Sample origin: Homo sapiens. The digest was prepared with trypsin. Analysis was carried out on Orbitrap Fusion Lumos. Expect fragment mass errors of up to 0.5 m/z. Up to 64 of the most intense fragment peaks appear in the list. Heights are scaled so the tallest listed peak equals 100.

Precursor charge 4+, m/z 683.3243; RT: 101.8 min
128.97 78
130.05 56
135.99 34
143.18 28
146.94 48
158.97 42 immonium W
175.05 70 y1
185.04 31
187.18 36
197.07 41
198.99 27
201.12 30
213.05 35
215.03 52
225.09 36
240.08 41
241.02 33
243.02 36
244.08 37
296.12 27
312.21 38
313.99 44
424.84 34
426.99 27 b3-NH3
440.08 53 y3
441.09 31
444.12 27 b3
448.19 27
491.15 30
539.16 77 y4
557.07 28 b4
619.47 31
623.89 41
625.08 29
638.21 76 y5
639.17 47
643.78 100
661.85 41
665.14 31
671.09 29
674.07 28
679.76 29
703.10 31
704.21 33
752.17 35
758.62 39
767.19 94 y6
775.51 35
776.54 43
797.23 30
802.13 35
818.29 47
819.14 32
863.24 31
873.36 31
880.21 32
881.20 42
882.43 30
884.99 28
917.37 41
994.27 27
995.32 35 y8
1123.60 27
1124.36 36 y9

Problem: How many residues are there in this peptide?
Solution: It contains 22 residues.

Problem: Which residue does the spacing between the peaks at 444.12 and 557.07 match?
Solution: A gap of 112.95 fits leucine or isoleucine (L/I), residue mass 113.08.

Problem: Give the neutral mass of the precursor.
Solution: In daltons, 2729.268, from (m/z − 1.00728) × 4.

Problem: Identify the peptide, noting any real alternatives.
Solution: EKWLAEM[+15.9949]EM[+15.9949]PDTLEDLEVVQHR - secure

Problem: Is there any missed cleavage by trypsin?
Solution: missed=1; after K2.